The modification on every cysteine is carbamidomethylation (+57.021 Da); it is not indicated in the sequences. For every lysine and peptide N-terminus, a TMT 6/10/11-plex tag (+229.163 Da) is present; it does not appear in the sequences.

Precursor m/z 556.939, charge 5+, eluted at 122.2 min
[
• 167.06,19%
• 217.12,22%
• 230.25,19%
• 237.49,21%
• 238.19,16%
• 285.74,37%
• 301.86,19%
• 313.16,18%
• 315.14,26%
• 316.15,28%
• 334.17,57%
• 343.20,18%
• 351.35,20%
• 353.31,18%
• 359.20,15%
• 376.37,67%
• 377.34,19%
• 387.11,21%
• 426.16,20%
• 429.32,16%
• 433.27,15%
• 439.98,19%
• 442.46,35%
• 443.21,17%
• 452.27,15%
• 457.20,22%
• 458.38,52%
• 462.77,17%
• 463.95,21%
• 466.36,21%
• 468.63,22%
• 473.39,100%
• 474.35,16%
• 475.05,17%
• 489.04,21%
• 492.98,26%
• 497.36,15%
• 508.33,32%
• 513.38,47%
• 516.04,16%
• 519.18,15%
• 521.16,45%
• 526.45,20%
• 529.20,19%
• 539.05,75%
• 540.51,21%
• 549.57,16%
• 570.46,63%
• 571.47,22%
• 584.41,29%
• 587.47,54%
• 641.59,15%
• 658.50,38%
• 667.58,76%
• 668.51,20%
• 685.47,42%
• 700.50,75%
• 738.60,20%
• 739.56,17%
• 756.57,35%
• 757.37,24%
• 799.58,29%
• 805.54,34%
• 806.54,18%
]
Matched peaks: 376.37 y1, 473.39 y2, 570.46 y3, 285.74 y3(2+), 667.58 y4, 738.60 y5, 442.46 b2, 513.38 b3, 584.41 b4, 685.47 b5, 756.57 b6, 377.34 y1 iso1, 474.35 y2 iso1, 571.47 y3 iso1, 668.51 y4 iso1
What it could be: {"VLAATAPTPGIPILQSVPSAPPPK": "fairly confident"}
Modifications: only the fixed ones; Chemical formula: C124[13C]8H220N28[15N]2O34; Share of listed intensity explained: 34%; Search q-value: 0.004; Protein: Protein capicua homolog (CIC, Q96RK0); Location: 1785-1808; Species: Homo sapiens; Order taken from the database: V1-L2, P7-S19

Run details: The origin of the sample is Homo sapiens. The digesting enzyme was trypsin. Fragment spectra were generated by HCD and measured on Orbitrap Fusion. Fragments were measured at unit resolution, so match them within 0.5 m/z.